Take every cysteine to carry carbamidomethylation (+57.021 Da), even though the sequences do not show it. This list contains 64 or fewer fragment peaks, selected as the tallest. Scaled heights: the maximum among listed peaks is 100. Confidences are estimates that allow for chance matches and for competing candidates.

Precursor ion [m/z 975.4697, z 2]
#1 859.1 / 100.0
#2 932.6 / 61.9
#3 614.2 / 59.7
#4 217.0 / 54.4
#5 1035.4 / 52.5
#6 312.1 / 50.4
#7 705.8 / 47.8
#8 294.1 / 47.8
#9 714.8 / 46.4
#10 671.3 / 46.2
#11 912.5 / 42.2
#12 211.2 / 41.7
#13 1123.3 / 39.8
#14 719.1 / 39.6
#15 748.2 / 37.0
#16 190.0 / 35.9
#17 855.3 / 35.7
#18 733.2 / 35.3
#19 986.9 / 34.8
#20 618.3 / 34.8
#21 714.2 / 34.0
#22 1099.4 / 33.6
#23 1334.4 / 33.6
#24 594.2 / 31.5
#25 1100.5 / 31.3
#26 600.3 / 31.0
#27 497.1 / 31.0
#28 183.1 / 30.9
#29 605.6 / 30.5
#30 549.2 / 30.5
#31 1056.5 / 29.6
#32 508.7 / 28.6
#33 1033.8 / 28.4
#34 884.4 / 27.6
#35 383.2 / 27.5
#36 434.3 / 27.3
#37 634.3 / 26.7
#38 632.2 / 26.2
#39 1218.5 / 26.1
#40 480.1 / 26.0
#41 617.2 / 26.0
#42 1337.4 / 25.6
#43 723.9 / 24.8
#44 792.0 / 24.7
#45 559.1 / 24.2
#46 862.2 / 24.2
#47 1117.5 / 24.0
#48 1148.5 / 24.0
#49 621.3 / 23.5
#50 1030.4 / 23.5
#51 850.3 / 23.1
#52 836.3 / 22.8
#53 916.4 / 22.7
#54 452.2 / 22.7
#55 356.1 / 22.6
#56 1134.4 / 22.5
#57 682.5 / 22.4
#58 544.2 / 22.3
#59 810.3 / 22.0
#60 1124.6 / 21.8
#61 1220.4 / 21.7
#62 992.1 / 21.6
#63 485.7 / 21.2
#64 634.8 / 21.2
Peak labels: 190.0 = y2; 217.0 = b2; 617.2 = y6; 810.3 = b8-NH3; 855.3 = y8; 912.5 = y9; 1123.3 = y11; 1220.4 = y12-NH3
Best candidate: SEPLTANNPNGHTQLSVNG
Assignment confidence: 90%
Other possibilities: none
Chemical formula: C80H128N26O31
Mass error: +0.5 ppm
Share of listed intensity explained: 13%
Bonds covered: 6 of 18
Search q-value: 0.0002
From protein: Cytochrome c oxidase subunit 1 (Tery_0277, Q119R5)
Protein positions: 544-562
Precursor neutral mass: 1948.925 Da
Order not shown by the fragments: S1-E2, P3-N8, P9-N10, H12-T13, Q14-V17, N18-G19

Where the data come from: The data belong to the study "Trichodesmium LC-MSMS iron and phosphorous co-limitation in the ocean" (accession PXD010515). Species of origin: Trichodesmium erythraeum IMS101. Sample conditions: strain: IMS101. Protein digestion was performed with trypsin. Recorded on Orbitrap Fusion. Fragment m/z values are accurate only to about 0.5.